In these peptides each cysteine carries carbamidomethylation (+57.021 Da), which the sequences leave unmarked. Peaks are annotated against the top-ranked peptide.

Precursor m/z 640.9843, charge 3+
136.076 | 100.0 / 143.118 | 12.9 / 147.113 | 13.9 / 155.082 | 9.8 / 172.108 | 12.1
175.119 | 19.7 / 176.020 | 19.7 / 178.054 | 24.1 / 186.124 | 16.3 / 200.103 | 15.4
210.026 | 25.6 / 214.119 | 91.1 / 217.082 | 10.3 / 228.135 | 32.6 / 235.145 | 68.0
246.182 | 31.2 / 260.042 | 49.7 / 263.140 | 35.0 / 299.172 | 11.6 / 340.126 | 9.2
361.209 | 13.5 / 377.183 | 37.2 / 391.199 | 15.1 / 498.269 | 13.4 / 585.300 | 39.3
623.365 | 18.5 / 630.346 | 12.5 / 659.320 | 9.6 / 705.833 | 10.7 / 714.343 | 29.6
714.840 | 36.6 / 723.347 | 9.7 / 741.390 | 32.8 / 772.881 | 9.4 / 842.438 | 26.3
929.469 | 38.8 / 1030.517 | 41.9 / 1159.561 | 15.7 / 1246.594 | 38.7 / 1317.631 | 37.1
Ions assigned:
136.076,Y immonium
147.113,y1+
172.108,QA-CO internal
186.124,a2+
200.103,QA internal
214.119,b2+
217.082,SE internal
228.135,VQ internal
235.145,VY-CO internal
246.182,y2+
263.140,VY internal
299.172,VQA internal
340.126,SHD internal
361.209,y3+
377.183,b3+
391.199,YVQ internal
498.269,y4+
585.300,y5+
659.320,y13++
714.343,y14-H2O++
714.840,y14-NH3++
723.347,y14++
741.390,y7+
772.881,y15++
842.438,y8+
929.469,y9+
1030.517,y10+
1159.561,y11+
1246.594,y12+
1317.631,y13+
Proposed peptide: [Carbamyl]-AVYVQASETSTGVSHDVK - 80%

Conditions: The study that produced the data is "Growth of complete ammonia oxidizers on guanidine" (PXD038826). Organism: Candidatus Nitrospira inopinata. Cleaved with trypsin. Fragmentation was carried out by HCD, with Q Exactive HF as the instrument.